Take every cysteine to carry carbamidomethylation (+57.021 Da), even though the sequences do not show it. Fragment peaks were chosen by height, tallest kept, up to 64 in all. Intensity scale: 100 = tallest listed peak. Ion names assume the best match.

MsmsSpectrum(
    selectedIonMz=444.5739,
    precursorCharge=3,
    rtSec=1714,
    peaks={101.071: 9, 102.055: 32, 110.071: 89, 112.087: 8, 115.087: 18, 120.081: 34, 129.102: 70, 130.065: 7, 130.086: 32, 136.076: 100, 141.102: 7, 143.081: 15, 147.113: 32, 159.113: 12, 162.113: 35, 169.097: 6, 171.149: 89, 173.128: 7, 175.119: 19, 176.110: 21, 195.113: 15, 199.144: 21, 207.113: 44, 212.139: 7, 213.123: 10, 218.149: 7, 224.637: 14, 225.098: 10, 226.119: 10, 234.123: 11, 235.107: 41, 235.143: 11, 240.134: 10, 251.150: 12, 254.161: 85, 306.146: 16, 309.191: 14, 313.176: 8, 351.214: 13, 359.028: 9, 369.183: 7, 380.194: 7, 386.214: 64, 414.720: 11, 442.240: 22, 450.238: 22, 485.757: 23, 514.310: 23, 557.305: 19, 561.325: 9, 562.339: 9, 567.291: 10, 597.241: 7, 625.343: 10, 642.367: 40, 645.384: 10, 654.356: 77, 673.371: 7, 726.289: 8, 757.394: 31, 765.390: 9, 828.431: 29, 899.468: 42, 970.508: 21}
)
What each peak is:
- 175.119: y1
- 386.214: y3
- 514.310: y4
- 642.367: y5
- 757.394: y6
- 828.431: y7
- 414.720: y7++
- 899.468: y8
- 450.238: y8++
- 970.508: y9
- 485.757: y9++
- 567.291: y10++
- 199.144: b2
- 625.343: y5-NH3
- 313.176: y5-NH3++
- 557.305: b6-H2O
- 171.149: a2
- 306.146: internal YAA
- 101.071: imm. Q
- 112.087: imm. R-NH3
- 136.076: imm. Y
Putative peptide: VVYAAADQKPNR - 99%
Modified residues: none; Chemical formula: C58H94N18O18; Monoisotopic mass: 1330.6993 Da; Error: +0.4 ppm; Backbone bonds with an ion: 9 of 11; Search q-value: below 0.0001; Protein's organism: Ovis aries; Neutral mass: 1330.700 Da; Order not shown by the fragments: P10-N11

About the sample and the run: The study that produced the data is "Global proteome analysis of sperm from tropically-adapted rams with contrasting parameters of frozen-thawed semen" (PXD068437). The sample derives from Ovis aries. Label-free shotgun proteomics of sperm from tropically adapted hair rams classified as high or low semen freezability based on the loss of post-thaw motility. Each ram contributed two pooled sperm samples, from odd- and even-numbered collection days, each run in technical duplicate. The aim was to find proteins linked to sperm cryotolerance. Recorded for this sample: strain: hair sheep. Peptides were produced with trypsin as the protease. Acquired on Q Exactive Plus.